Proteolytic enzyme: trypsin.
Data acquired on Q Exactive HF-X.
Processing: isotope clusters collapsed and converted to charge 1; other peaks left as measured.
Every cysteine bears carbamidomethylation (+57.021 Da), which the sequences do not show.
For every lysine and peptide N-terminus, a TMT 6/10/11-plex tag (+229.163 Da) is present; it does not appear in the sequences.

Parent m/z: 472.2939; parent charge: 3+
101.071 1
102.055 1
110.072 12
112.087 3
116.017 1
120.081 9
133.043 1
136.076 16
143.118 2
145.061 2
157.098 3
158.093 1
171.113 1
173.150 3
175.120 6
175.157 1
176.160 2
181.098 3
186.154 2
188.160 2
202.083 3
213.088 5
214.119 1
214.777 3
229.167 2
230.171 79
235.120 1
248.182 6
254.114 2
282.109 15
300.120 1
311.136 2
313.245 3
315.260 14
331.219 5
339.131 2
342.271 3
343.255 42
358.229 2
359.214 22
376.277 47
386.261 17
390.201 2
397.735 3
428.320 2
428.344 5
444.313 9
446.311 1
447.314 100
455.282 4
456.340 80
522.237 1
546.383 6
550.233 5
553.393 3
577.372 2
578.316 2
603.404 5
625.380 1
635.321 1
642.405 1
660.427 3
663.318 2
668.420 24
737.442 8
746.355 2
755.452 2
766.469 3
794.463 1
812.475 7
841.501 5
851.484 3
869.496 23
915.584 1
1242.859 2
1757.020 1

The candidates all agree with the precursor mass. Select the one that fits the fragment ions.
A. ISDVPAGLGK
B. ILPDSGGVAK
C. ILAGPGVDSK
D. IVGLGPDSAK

Candidate B. Matching the b and y ions to the spectrum gives 6 for A, 12 for B, 3 for C and 3 for D.

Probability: 99%
Labelled peaks:
376.28: y1
447.31: y2
546.38: y3
603.40: y4
660.43: y5
343.26: b1
456.34: b2
553.39: b3
668.42: b4
755.45: b5
812.48: b6
869.50: b7
737.44: b5-H2O
794.46: b6-H2O
851.48: b7-H2O
315.26: a1
428.34: a2
841.50: a7
143.12: internal-VA-CO
145.06: internal-SG
157.10: internal-GV
171.11: internal-VA
202.08: internal-SGG
213.09: internal-PD
214.12: internal-GGV
282.11: internal-PDS-H2O
300.12: internal-PDS
230.17: whole tag